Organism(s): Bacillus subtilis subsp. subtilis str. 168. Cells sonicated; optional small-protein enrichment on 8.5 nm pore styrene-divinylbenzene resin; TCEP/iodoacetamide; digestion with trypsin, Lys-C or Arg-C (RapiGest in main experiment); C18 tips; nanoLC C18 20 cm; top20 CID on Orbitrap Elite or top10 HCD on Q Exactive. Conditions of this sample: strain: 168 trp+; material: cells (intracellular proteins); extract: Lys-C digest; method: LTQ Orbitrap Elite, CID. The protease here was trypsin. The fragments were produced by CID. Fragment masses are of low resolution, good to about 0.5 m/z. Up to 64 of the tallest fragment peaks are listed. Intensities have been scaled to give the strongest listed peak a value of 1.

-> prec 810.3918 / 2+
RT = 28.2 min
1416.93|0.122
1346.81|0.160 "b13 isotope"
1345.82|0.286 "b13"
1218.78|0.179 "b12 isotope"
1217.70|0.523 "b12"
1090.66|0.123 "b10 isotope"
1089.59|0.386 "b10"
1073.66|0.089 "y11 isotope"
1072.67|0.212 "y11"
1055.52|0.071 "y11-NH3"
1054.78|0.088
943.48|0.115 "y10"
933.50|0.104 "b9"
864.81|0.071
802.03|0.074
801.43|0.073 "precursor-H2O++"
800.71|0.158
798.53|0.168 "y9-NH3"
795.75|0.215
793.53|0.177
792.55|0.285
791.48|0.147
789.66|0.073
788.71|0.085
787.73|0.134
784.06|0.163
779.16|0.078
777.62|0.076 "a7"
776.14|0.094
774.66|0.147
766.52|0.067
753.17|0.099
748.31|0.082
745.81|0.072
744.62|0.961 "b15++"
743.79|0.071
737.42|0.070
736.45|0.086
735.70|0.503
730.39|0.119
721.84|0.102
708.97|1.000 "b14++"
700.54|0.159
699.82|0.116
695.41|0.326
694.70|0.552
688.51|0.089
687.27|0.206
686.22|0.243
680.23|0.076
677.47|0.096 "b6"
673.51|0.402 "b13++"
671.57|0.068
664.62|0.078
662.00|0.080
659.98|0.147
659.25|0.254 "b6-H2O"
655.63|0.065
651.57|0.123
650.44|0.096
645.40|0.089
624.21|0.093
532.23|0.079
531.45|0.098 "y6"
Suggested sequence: VSFDVEQGARGAQAAN (99%)
Error: -0.6 ppm
Matched intensity: 47%
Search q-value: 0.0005
Neutral mass: 1618.769 Da
Specificity: one end was not made by the enzyme